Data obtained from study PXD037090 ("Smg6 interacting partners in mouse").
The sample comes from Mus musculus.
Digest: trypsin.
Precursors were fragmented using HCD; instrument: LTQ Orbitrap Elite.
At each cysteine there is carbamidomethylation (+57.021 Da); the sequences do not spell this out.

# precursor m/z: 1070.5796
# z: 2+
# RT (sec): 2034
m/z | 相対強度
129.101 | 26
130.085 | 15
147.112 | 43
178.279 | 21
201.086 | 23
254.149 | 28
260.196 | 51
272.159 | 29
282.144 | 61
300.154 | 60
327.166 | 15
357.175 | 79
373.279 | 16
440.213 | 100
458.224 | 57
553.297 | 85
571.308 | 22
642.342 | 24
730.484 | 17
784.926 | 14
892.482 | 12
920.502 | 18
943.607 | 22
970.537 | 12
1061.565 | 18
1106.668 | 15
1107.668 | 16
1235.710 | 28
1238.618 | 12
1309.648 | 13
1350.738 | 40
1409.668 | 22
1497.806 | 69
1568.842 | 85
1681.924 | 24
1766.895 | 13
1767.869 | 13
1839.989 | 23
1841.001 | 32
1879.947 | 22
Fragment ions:
y1 147.11
y2 260.20
y3 373.28
y15(2+) 892.48
b3 357.18
b4 458.22
b15 1767.87
y1-H2O 129.10
y1-NH3 130.09
b4-H2O 440.21
b10-H2O(2+) 571.31
precursor-H2O(2+) 1061.57
Plausible peptides:
1. NIETKLAELFEYTQSILK (likely)
2. NIETLKAELFEYTQSILK (long shot)
Precursor neutral mass: 2139.145 Da